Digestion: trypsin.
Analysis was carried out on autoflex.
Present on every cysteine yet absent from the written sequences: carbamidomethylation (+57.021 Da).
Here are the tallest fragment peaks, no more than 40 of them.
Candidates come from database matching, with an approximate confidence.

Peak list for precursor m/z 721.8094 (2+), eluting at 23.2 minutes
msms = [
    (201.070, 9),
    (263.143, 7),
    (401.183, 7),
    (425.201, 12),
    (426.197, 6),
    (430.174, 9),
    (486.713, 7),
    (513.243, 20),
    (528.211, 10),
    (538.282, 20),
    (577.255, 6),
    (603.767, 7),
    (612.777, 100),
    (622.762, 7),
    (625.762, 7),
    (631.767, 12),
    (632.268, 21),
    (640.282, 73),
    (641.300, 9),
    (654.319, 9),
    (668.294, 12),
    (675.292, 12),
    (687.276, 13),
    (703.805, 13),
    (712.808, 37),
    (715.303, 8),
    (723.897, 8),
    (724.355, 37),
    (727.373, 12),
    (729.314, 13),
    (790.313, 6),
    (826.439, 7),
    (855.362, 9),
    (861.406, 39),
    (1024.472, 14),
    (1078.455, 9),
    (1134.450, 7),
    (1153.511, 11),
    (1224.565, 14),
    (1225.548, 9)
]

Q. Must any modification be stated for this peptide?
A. Yes, report dioxidation on W1.

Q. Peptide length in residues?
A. Length: 11 residues.

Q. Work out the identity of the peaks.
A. 612.777: y_10^2+, 861.406: y_7, 712.808: parent-H2O^2+, 724.355: y_6, 538.282: y_4, 1024.472: y_8, 425.201: y_3, 1153.511: y_9, 430.174: internal-EYH, 603.767: y_10-H2O^2+, 577.255: y_9^2+, 790.313: b_6

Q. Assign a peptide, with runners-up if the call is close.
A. W[Dioxidation]AEYHADIYDK - 0.90

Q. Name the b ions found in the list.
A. b6.

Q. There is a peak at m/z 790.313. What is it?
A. The peak at m/z 790.313 is b_6: the first 6 residues (WAEYHA), charge 1+.